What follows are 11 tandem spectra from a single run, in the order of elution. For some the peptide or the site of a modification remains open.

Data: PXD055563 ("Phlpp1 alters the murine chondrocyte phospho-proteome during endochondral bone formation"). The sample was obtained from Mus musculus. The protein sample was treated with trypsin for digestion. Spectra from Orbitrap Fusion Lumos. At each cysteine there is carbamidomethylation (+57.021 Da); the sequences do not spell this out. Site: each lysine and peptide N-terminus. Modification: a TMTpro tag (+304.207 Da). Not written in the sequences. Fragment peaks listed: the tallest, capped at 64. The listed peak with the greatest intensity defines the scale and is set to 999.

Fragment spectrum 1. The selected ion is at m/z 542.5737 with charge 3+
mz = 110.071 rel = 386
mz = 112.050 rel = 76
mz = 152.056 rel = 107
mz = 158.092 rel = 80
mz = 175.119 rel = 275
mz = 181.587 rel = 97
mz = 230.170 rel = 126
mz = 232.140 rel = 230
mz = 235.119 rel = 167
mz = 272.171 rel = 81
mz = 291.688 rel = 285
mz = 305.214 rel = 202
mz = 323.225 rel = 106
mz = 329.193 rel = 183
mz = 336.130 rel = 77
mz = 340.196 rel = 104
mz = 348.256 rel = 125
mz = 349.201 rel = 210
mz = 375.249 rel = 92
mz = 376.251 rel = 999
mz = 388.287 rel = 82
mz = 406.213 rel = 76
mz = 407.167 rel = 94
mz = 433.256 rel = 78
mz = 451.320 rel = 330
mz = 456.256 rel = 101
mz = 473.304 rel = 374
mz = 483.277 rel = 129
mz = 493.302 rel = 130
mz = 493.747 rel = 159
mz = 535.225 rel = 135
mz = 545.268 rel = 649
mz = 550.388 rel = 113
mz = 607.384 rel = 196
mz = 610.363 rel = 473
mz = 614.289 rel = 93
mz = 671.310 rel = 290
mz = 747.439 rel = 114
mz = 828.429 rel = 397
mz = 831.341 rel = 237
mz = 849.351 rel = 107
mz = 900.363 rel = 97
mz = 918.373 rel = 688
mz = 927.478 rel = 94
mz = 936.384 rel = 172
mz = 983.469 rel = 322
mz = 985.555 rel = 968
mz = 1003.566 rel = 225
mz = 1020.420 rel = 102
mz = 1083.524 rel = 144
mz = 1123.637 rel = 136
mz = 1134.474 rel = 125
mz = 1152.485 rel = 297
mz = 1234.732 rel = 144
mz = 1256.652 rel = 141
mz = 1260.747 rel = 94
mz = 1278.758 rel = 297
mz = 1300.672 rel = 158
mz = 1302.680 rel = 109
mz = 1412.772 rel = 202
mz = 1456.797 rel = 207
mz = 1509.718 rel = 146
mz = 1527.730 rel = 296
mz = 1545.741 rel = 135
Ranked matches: {"APHSCGS[+79.9663]PSEGR": "confident"}
Theoretical neutral mass: 1624.6990 Da
Source protein: Tensin-2 (Tns2, Q8CGB6)
Observed mass: 1624.699 Da
Peaks accounted for:
175.119 → y_1
232.140 → y_2
545.268 → y_5
376.251 → b_1
473.304 → b_2
610.363 → b_3
349.201 → b_4++
158.092 → y_1-NH3
614.289 → y_6-H3PO4
671.310 → y_7-H3PO4
831.341 → y_8-H3PO4
918.373 → y_9-H3PO4
1152.485 → y_11-H3PO4
340.196 → b_4-H2O++
983.469 → b_7-H3PO4
348.256 → a_1
235.119 → internal PH
110.071 → Imm-H
305.214 → whole tag

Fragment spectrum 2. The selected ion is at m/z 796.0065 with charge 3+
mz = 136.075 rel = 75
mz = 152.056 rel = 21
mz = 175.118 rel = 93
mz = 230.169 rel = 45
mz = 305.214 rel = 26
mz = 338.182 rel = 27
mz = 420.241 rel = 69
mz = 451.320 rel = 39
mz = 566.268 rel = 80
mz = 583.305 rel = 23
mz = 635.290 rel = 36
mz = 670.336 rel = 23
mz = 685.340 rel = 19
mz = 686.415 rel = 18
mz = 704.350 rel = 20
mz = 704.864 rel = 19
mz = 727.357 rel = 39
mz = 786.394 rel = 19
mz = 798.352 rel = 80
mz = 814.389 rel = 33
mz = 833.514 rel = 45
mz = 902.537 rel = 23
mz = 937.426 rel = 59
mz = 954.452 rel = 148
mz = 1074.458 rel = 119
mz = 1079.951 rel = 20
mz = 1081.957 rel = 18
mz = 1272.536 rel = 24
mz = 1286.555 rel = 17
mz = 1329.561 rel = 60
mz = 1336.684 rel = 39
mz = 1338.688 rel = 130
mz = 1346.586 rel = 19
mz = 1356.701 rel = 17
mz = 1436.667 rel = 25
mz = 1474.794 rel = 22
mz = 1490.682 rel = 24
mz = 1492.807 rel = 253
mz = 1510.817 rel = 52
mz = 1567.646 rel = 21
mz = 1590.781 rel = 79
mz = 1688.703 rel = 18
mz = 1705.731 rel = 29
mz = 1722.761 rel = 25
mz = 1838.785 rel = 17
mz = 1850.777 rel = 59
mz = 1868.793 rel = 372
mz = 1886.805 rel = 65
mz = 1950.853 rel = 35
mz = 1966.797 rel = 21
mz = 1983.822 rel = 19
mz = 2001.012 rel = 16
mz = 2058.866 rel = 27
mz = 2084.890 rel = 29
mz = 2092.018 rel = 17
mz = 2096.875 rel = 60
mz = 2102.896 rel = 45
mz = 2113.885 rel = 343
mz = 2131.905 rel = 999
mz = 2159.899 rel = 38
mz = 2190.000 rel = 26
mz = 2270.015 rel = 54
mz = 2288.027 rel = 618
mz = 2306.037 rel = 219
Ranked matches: {"DYSGSQGGYDRYS[+79.9663]GGNYR": "confident"}
Theoretical neutral mass: 2384.9984 Da
Source protein: RNA-binding protein 3 (Rbm3, O89086)
Observed mass: 2384.998 Da
Peaks accounted for:
175.118 → y_1
338.182 → y_2
566.268 → y_5
420.241 → b_1
583.305 → b_2
670.336 → b_3
727.357 → b_4
814.389 → b_5
1490.682 → b_11
635.290 → y_6-H3PO4
798.352 → y_7-H3PO4
954.452 → y_8-H3PO4
1346.586 → y_12-H3PO4
1705.731 → y_16-H3PO4
1868.793 → y_17-H3PO4
1722.761 → b_13-H3PO4
1950.853 → b_16-H3PO4
786.394 → a_5
136.075 → Imm-Y
305.214 → whole tag

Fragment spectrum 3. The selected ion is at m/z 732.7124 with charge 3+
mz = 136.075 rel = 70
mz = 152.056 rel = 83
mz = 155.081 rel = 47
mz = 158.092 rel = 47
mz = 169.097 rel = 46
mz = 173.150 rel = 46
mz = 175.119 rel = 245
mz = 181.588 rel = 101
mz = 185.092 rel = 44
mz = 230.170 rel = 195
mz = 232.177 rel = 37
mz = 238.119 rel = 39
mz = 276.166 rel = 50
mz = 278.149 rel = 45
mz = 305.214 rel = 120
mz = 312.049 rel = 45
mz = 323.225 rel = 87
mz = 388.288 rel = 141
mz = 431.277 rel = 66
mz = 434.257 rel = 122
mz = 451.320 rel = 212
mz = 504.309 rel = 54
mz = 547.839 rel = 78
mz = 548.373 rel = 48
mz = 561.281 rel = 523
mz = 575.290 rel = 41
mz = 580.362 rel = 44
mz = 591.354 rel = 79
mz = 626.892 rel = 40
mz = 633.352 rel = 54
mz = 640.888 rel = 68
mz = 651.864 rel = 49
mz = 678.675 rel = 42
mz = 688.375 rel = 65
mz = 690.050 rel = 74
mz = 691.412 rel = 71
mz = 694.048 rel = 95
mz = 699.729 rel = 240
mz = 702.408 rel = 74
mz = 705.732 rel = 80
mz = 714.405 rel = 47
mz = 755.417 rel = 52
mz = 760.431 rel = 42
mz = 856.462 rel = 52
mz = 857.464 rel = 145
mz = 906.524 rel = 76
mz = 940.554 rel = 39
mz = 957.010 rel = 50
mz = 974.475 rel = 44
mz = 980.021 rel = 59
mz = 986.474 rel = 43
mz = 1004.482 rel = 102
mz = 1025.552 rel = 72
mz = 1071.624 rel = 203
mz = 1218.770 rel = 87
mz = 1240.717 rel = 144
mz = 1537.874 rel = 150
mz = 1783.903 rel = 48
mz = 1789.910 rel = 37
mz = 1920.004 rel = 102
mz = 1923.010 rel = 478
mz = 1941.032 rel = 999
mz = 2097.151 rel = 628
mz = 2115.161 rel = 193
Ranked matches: {"ELKDSVTSS[+79.9663]PGMTR": "leaning", "ELKDSVTS[+79.9663]SPGMTR": "doubtful"}
Same sequence; the site is what is uncertain.
Source protein: DnaJ homolog subfamily C member 1 (Dnajc1, Q61712)
Observed mass: 2195.115 Da
Peaks accounted for (first sequence):
175.119 → y_1
276.166 → y_2
561.281 → y_5
434.257 → b_1
547.839 → b_4++
591.354 → b_5++
640.888 → b_6++
691.412 → b_7++
1789.910 → b_11
158.092 → y_1-NH3
1004.482 → y_10-H3PO4
1537.874 → b_9-H3PO4
305.214 → whole tag

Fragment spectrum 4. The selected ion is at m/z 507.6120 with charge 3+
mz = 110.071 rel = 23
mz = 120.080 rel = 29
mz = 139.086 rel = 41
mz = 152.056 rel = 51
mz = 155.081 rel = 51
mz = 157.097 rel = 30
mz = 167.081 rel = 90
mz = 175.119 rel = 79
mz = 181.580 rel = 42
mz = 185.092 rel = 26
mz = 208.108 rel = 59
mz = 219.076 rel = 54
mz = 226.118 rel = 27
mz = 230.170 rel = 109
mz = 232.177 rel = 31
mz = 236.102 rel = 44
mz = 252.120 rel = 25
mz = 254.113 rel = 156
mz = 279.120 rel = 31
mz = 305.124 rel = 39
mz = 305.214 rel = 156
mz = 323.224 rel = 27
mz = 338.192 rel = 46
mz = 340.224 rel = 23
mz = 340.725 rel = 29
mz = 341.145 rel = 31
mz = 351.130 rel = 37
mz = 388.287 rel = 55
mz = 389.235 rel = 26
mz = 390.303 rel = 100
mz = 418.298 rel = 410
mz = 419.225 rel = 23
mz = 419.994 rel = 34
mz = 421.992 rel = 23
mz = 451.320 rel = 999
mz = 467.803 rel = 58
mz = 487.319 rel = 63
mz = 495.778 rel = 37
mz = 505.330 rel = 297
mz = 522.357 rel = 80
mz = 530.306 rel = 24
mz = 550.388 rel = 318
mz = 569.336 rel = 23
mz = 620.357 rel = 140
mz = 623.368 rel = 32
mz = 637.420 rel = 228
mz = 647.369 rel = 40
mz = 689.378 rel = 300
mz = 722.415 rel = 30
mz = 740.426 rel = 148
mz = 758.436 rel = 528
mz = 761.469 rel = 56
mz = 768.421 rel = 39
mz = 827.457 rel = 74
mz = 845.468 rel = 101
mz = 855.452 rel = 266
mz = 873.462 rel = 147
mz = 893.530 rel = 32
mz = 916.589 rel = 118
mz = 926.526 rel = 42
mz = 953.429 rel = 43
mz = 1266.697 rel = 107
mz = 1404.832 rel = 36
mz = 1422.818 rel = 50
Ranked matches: {"LSDS[+79.9663]PSVK": "confident"}
Theoretical neutral mass: 1519.8144 Da
Source protein: Polymerase delta-interacting protein 3 (Poldip3, Q8BG81)
Observed mass: 1519.814 Da
Peaks accounted for:
451.320 → y_1
550.388 → y_2
637.420 → y_3
418.298 → b_1
505.330 → b_2
620.357 → b_3
487.319 → b_2-H2O
689.378 → b_4-H3PO4
873.462 → b_6-H3PO4
953.429 → b_6-H2O
390.303 → a_1
157.097 → internal PS-CO
167.081 → internal PS-H2O
185.092 → internal PS
305.214 → whole tag

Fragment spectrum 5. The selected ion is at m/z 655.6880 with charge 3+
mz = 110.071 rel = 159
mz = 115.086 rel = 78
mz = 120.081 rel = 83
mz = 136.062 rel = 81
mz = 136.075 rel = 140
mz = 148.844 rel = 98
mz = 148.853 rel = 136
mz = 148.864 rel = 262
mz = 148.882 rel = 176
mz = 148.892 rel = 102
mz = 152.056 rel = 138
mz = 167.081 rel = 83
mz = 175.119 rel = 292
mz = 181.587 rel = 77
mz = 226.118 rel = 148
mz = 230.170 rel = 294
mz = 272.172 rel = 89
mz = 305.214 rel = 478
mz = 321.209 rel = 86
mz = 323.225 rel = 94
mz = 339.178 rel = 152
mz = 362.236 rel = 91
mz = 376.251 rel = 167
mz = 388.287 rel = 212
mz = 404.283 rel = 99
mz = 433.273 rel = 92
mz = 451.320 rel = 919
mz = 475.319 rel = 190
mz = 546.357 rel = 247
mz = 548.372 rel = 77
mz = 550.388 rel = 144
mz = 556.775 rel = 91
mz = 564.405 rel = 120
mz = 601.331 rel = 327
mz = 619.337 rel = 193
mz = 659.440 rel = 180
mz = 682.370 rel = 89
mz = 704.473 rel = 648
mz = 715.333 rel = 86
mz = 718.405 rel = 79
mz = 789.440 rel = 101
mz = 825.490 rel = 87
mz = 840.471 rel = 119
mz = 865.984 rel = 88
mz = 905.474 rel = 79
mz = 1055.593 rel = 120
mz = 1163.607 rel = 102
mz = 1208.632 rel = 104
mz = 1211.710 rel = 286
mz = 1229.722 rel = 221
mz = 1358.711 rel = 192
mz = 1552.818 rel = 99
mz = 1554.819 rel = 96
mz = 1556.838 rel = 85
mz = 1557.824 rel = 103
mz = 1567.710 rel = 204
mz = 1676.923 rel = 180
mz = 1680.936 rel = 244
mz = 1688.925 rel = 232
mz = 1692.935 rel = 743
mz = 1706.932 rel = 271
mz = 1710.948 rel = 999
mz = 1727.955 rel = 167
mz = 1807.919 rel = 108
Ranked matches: {"AGLLTSCSS[+79.9663]PRK": "fairly confident", "AGLLTSCS[+79.9663]SPRK": "doubtful"}
Same sequence; the site is what is uncertain.
Theoretical neutral mass: 1964.0411 Da
Source protein: Breast cancer type 1 susceptibility protein homolog (Brca1, P48754)
Observed mass: 1964.042 Da
Peaks accounted for (first sequence):
451.320 → y_1
704.473 → y_3
376.251 → b_1
433.273 → b_2
546.357 → b_3
659.440 → b_4
1208.632 → y_8-H3PO4
1163.607 → b_9-H3PO4
305.214 → whole tag

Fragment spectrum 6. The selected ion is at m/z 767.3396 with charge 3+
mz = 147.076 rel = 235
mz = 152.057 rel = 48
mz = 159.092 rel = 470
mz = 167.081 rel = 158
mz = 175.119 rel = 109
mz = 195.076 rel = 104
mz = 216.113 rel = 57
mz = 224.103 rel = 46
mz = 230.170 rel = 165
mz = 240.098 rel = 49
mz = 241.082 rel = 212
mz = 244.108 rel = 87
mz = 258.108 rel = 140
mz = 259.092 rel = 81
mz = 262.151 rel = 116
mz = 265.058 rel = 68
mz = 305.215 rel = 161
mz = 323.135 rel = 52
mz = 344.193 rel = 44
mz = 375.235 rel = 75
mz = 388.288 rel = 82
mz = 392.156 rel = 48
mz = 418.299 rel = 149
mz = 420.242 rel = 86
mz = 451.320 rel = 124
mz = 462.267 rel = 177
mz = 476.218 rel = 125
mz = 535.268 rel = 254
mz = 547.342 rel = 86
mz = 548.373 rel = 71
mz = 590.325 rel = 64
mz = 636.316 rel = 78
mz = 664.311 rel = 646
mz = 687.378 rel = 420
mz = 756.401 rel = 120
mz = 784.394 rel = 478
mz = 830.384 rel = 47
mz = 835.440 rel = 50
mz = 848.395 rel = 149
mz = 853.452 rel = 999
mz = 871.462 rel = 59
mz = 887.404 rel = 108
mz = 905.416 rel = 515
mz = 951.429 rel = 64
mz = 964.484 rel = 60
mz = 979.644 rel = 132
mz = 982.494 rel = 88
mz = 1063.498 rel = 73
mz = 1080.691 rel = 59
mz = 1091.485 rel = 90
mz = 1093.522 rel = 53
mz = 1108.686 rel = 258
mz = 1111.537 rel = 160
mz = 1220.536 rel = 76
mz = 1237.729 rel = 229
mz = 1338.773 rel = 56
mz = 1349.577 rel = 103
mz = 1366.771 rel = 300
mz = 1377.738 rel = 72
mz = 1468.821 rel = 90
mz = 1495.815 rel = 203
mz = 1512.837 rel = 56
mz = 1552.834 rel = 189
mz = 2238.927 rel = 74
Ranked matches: {"DDEPSGWEEPS[+79.9663]PQSISR": "confident"}
Theoretical neutral mass: 2298.9966 Da
Source protein: Trinucleotide repeat-containing gene 6B protein (Tnrc6b, Q8BKI2)
Observed mass: 2298.997 Da
Peaks accounted for:
175.119 → y_1
262.151 → y_2
375.235 → y_3
462.267 → y_4
590.325 → y_5
687.378 → y_6
344.193 → y_6++
951.429 → y_8
476.218 → y_8++
420.242 → b_1
535.268 → b_2
664.311 → b_3
848.395 → b_5
905.416 → b_6
1220.536 → b_8
1349.577 → b_9
756.401 → y_7-H3PO4
853.452 → y_8-H3PO4
982.494 → y_9-H3PO4
1111.537 → y_10-H3PO4
830.384 → b_5-H2O
887.404 → b_6-H2O
636.316 → a_3
216.113 → internal GW-CO
241.082 → internal EE-H2O
244.108 → internal GW
259.092 → internal EE
265.058 → internal PS[+79.9663]
159.092 → Imm-W
305.215 → whole tag

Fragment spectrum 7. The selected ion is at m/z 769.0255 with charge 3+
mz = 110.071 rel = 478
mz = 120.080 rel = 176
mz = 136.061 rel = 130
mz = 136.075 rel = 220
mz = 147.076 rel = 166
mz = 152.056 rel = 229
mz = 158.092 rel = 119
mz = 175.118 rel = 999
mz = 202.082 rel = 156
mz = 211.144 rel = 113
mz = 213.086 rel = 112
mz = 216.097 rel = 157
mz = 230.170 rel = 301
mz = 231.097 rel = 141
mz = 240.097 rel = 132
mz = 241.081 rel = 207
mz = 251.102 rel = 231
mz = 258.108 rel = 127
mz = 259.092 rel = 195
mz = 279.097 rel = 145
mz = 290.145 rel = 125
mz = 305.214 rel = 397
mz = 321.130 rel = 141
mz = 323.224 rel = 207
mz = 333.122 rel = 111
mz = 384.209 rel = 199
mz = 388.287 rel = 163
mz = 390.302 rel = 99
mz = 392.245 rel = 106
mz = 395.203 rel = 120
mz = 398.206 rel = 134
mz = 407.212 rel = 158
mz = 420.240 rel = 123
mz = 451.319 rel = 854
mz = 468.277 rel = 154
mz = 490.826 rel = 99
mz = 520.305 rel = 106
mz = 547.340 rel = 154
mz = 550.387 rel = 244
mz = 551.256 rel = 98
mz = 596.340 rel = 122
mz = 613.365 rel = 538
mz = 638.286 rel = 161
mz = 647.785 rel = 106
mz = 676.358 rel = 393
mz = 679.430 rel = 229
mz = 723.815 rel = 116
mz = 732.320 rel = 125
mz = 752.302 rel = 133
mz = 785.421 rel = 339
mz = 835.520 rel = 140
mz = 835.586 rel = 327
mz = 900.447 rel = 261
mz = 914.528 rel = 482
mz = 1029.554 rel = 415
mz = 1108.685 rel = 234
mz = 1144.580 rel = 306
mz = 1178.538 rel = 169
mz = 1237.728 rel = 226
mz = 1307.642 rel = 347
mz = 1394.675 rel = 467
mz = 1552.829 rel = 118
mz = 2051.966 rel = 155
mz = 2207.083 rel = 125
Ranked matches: {"SQS[+79.9663]SHSYDDSTLPLIDR": "leaning", "SQSS[+79.9663]HSYDDSTLPLIDR": "doubtful"}
Same sequence; the site is what is uncertain.
Source protein: Catenin delta-1 (Ctnnd1, P30999)
Observed mass: 2304.055 Da
Peaks accounted for (first sequence):
175.118 → y_1
290.145 → y_2
613.365 → y_5
914.528 → y_8
1029.554 → y_9
1144.580 → y_10
1307.642 → y_11
1394.675 → y_12
392.245 → b_1
520.305 → b_2
158.092 → y_1-NH3
596.340 → y_5-NH3
676.358 → b_4-H3PO4
407.212 → b_5-H3PO4++
900.447 → b_6-H3PO4
1178.538 → b_8-H3PO4
211.144 → internal LP
251.102 → internal SY
279.097 → internal YD
110.071 → Imm-H
136.075 → Imm-Y
305.214 → whole tag

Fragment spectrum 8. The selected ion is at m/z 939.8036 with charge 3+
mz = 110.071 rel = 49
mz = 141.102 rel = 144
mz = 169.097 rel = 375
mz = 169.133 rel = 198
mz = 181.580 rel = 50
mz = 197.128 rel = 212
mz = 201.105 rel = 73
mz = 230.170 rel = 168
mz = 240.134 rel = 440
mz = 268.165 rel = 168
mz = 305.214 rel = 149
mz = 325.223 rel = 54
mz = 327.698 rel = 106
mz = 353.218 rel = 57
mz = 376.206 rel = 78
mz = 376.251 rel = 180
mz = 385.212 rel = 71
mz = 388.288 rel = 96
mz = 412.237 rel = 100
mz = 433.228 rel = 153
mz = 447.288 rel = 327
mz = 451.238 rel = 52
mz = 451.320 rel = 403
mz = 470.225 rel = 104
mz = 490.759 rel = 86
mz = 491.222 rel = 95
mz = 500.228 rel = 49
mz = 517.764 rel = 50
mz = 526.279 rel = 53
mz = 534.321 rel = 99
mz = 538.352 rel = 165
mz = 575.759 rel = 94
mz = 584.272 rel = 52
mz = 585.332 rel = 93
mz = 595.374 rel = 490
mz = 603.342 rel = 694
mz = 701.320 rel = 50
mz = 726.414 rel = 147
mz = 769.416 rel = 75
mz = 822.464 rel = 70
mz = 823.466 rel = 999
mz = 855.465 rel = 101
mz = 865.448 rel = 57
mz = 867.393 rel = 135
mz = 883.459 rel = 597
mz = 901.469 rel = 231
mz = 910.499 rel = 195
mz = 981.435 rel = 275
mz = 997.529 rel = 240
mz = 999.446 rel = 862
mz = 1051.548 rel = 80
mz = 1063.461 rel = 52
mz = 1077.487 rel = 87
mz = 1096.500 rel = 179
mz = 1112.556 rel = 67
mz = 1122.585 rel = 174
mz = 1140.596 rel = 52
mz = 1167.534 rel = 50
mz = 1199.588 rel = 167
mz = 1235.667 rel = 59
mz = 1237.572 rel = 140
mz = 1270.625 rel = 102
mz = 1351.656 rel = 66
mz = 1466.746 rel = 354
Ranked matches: {"AASS[+79.9663]PSNPAALPVASDSSPMGSK": "confident"}
Theoretical neutral mass: 2816.3913 Da
Source protein: Retinoic acid-induced protein 1 (Rai1, Q61818)
Observed mass: 2816.389 Da
Peaks accounted for:
451.320 → y_1
538.352 → y_2
595.374 → y_3
726.414 → y_4
823.466 → y_5
412.237 → y_5++
910.499 → y_6
997.529 → y_7
1112.556 → y_8
1199.588 → y_9
1270.625 → y_10
1466.746 → y_12
376.251 → b_1
447.288 → b_2
534.321 → b_3
701.320 → b_4
999.446 → b_7
1096.500 → b_8
1167.534 → b_9
1351.656 → b_11
490.759 → y_7-NH3++
603.342 → b_4-H3PO4
867.393 → b_6-H2O
901.469 → b_7-H3PO4
981.435 → b_7-H2O
1140.596 → b_10-H3PO4
141.102 → internal PA-CO
169.097 → internal PA
169.133 → internal PV-CO
197.128 → internal PV
240.134 → internal PAA
268.165 → internal PVA
353.218 → internal PAAL
470.225 → internal PVASD
305.214 → whole tag

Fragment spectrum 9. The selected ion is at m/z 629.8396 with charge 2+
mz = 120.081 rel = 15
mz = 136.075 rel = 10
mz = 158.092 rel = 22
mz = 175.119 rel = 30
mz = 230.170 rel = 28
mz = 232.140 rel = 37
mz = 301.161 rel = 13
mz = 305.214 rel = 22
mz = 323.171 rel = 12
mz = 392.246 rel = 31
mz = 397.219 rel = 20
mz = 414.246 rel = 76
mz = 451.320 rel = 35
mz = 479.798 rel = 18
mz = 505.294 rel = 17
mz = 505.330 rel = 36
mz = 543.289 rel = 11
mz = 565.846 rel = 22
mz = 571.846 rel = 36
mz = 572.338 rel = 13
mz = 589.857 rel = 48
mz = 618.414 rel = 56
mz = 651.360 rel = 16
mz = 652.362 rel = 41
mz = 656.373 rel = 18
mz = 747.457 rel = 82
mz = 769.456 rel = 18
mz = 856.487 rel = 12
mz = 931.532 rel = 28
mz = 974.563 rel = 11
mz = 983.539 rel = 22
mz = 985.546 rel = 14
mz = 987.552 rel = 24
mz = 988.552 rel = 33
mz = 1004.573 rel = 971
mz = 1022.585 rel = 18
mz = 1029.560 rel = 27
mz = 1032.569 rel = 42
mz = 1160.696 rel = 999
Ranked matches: {"SLLEIS[+79.9663]GR": "fairly confident"}
Theoretical neutral mass: 1257.6655 Da
Source protein: MTOR-associated protein MEAK7 (Meak7, Q8K0P3)
Observed mass: 1257.665 Da
Peaks accounted for:
175.119 → y_1
232.140 → y_2
392.246 → b_1
505.330 → b_2
618.414 → b_3
747.457 → b_4
158.092 → y_1-NH3
301.161 → y_3-H3PO4
414.246 → y_4-H3PO4
543.289 → y_5-H3PO4
656.373 → y_6-H3PO4
769.456 → y_7-H3PO4
305.214 → whole tag

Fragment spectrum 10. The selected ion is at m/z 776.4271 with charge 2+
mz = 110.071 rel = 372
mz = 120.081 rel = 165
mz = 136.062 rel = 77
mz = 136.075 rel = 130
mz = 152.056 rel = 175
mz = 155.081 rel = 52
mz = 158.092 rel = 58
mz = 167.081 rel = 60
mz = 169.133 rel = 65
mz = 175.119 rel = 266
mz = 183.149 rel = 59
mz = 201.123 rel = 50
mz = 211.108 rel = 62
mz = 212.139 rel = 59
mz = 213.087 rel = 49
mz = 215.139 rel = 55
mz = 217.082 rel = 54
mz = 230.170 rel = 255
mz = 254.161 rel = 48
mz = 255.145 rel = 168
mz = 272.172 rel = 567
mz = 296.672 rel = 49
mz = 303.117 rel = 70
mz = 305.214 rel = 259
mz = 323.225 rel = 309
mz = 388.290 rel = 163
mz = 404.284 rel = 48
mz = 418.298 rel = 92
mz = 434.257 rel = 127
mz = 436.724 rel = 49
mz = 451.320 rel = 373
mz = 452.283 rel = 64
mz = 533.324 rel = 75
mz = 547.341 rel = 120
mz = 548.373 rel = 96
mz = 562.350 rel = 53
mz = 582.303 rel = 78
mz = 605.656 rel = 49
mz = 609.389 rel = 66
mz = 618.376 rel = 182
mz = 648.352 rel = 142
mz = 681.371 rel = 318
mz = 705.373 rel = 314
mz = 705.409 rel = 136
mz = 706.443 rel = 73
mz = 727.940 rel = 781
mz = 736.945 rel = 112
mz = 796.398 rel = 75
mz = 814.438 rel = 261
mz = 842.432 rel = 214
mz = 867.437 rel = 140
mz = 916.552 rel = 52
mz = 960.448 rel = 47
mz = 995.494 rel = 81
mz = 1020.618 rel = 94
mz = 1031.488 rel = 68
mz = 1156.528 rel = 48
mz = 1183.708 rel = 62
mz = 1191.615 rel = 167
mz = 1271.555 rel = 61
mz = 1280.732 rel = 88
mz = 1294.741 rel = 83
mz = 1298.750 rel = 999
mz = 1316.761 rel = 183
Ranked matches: {"ELASPLALT[+79.9663]PR": "fairly confident"}
Theoretical neutral mass: 1550.8394 Da
Source protein: Nuclear pore membrane glycoprotein 210 (Nup210, Q9QY81)
Observed mass: 1550.840 Da
Peaks accounted for:
175.119 → y_1
272.172 → y_2
434.257 → b_1
547.341 → b_2
618.376 → b_3
705.409 → b_4
158.092 → y_1-NH3
254.161 → y_2-H2O
255.145 → y_2-NH3
1020.618 → y_10-H3PO4
305.214 → whole tag

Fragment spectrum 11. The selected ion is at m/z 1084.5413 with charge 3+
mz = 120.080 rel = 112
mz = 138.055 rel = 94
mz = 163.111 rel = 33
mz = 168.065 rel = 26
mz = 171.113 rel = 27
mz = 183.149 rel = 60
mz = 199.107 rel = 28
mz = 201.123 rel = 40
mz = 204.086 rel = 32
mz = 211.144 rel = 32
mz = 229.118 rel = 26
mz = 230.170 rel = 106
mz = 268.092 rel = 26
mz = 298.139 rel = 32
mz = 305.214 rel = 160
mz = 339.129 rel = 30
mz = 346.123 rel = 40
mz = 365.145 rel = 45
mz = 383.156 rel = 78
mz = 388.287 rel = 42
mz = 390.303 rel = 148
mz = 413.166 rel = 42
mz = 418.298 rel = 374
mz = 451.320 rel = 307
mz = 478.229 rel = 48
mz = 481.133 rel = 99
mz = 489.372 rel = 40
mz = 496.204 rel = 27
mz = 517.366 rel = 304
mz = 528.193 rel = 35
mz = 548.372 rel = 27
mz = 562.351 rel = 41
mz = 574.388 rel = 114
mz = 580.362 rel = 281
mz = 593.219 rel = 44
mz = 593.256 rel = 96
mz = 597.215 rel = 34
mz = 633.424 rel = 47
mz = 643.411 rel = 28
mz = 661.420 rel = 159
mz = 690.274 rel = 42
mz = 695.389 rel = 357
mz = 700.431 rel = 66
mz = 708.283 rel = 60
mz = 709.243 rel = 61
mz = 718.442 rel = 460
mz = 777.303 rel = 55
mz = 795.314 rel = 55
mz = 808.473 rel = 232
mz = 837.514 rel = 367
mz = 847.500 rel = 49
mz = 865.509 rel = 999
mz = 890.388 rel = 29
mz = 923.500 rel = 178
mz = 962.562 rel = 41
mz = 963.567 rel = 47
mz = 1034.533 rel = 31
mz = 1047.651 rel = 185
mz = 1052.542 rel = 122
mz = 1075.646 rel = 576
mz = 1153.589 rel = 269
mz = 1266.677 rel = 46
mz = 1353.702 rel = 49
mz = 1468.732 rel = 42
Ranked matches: {"LVGSGFPLPTS[+79.9663]DLDDSLTEDIDEK": "tentative", "LVGSGFPLPT[+79.9663]SDLDDSLTEDIDEK": "doubtful"}
Same sequence; the site is what is uncertain.
Source protein: Myb/SANT-like DNA-binding domain-containing protein 4 (Msantd4, Q91YU3)
Observed mass: 3250.602 Da
Peaks accounted for (first sequence):
451.320 → y_1
580.362 → y_2
695.389 → y_3
808.473 → y_4
923.500 → y_5
1052.542 → y_6
1153.589 → y_7
1266.677 → y_8
1353.702 → y_9
1468.732 → y_10
418.298 → b_1
517.366 → b_2
574.388 → b_3
661.420 → b_4
718.442 → b_5
865.509 → b_6
962.562 → b_7
1075.646 → b_8
562.351 → y_2-H2O
1034.533 → y_6-H2O
643.411 → b_4-H2O
700.431 → b_5-H2O
847.500 → b_6-H2O
390.303 → a_1
489.372 → a_2
633.424 → a_4
837.514 → a_6
1047.651 → a_8
171.113 → internal PT-CO
183.149 → internal PL-CO
199.107 → internal PT
201.123 → internal SL
211.144 → internal PL
229.118 → internal DL
346.123 → internal TED
481.133 → internal PTS[+79.9663]D
709.243 → internal PTS[+79.9663]DLD
120.080 → Imm-F
305.214 → whole tag
963.567 → b_7 M+1